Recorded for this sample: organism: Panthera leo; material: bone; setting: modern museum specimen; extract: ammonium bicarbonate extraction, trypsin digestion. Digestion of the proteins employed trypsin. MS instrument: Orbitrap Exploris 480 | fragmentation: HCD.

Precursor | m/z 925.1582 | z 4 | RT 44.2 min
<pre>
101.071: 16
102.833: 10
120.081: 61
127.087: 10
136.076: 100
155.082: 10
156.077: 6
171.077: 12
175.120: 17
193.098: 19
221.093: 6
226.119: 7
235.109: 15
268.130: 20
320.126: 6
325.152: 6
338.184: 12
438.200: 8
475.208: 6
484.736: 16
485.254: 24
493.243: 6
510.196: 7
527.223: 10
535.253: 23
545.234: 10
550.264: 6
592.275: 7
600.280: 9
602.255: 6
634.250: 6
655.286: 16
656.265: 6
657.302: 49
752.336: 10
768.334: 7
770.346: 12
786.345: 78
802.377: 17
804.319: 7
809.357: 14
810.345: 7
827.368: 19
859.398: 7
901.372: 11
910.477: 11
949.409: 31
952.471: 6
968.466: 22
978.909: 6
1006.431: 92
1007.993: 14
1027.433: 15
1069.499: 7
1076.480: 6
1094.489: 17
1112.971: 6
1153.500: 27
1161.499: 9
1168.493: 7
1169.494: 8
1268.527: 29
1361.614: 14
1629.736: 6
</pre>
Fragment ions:
101.07: immonium Q
120.08: immonium F
127.09: internal-GP-28
136.08: immonium Y
155.08: internal-GP
171.08: internal-P[Oxidation]G
175.12: y1
193.10: internal-GY-28
221.09: internal-GY
226.12: internal-GPA
268.13: internal-GPP[Oxidation]
320.13: internal-DFG
325.15: internal-GPP[Oxidation]G
338.18: y2
438.20: internal-P[Oxidation]GPP[Oxidation]G
475.21: y7^2
485.25: y3
493.24: internal-PAGPP[Oxidation]G
527.22: b6-18
535.25: internal-P[Oxidation]GPP[Oxidation]GP
545.23: b6
600.28: y4
602.26: b7
657.30: y5
752.34: b9-18
768.33: y6-18
770.35: b9
786.35: y6
809.36: b10-18
810.35: b10-17
827.37: b10
949.41: y7
978.91: y18^2
1006.43: y8
1027.43: y19^2
1076.48: b13-18
1094.49: b13
1153.50: y9
1268.53: y10
Interpretation: GSQGSQGPAGPP[Oxidation]GP[Oxidation]P[Oxidation]GPP[Oxidation]GPP[Oxidation]GPSGGGYDFGYEGDFYR
Reliability: very low, 35%
Lower-ranked matches: none found